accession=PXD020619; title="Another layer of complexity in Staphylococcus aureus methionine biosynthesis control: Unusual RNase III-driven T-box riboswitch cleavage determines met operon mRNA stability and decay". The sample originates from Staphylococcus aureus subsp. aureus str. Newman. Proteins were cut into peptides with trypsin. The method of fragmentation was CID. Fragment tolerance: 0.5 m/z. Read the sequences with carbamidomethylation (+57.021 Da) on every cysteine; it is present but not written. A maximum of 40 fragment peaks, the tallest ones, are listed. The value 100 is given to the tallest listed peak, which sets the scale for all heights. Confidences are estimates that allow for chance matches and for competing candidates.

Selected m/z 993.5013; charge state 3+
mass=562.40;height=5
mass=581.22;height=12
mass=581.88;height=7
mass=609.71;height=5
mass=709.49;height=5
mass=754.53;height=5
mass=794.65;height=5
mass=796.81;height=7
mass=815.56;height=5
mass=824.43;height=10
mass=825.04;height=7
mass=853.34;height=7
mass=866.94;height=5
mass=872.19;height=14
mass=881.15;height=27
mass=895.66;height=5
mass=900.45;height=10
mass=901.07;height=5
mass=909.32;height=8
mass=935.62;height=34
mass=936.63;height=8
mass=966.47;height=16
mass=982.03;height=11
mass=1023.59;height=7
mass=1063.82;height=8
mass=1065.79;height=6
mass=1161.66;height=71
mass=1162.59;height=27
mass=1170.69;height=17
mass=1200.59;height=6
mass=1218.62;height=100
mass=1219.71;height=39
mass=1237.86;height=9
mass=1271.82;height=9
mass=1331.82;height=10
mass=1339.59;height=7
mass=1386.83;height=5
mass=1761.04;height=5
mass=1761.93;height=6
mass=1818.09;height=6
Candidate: VLK[Label:13C(6)15N(2)]EMEDLGFTDFNLGPEPEFFLFK[Label:13C(6)15N(2)] (prob. 99%)
Chemical formula: C129[13C]12H204N24[15N]4O40S
Error: +0.9 ppm
Share of listed intensity explained: 84%
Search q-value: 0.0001
Residues whose order the peaks leave open: V1-D7, F13-N14, P17-E18, P19-E20, F22-K25
Fragment assignments: y4+ (562.40); y5+ (709.49); y7+ (935.62); y9+ (1161.66); y9++ (581.22); y10+ (1218.62); y11+ (1331.82); y18++ (1063.82); b7+ (853.34); b8+ (966.47); b9+ (1023.59); b10+ (1170.69); b11+ (1271.82); b12+ (1386.83); b14++ (824.43); b15+ (1761.04); b15++ (881.15); b16+ (1818.09); b16++ (909.32); b14-H2O++ (815.56); b15-H2O++ (872.19); b16-H2O++ (900.45); y7+ iso1 (936.63); y9+ iso1 (1162.59); y10+ iso1 (1219.71); b15+ iso1 (1761.93)